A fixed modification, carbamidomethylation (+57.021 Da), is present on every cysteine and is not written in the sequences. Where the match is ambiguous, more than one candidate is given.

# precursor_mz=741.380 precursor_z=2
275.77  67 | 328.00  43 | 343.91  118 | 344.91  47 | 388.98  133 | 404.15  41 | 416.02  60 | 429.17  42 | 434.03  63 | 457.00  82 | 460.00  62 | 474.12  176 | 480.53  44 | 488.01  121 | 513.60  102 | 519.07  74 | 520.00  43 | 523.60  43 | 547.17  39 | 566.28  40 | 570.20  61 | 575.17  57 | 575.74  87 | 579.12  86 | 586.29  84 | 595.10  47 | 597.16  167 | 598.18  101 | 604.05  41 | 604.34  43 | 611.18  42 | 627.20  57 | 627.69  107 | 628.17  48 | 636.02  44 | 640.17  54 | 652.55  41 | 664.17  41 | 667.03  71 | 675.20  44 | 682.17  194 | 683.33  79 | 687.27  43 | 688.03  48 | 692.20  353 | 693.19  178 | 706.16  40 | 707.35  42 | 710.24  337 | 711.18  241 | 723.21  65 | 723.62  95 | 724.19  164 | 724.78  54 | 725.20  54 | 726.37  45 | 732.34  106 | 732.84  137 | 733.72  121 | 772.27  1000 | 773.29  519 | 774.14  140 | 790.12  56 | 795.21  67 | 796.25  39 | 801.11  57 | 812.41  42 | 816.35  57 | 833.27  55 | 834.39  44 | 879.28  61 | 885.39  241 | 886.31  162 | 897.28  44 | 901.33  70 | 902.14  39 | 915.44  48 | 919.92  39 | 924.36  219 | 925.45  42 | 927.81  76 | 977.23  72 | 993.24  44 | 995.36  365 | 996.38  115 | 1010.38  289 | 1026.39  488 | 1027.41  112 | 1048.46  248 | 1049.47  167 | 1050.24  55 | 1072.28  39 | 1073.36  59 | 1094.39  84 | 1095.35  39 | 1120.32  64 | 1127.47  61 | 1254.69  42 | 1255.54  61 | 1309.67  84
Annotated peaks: 416.02 -> b5-H2O, 434.03 -> b5, 547.17 -> y4, 579.12 -> b6-H2O, 586.29 -> y5-H2O, 597.16 -> b6, 604.34 -> y5, 675.20 -> y6, 692.20 -> b7-H2O, 693.19 -> b7-H2O+i, 710.24 -> b7, 732.34 -> precursor-H2O^2, 772.27 -> y7, 773.29 -> y7+i, 885.39 -> y8, 886.31 -> y8+i, 1048.46 -> y9, 1049.47 -> y9+i
Leading candidate: AGSFAYLPAGSVWR
Reliability: low, 50%
Alternative assignments: AGSFAYIPAGSVWR (low, 50%)
These differ only by I and L, which have the same mass.
Measured neutral mass: 1480.745 Da

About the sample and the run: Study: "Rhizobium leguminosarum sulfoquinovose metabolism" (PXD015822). This one is from Rhizobium cf. leguminosarum. Sample details: material: whole cell lysate; treatment: sulfoquinovose. Protein digestion was performed with trypsin. Acquired on LTQ Orbitrap Elite with CID. Fragment tolerance: 0.5 m/z.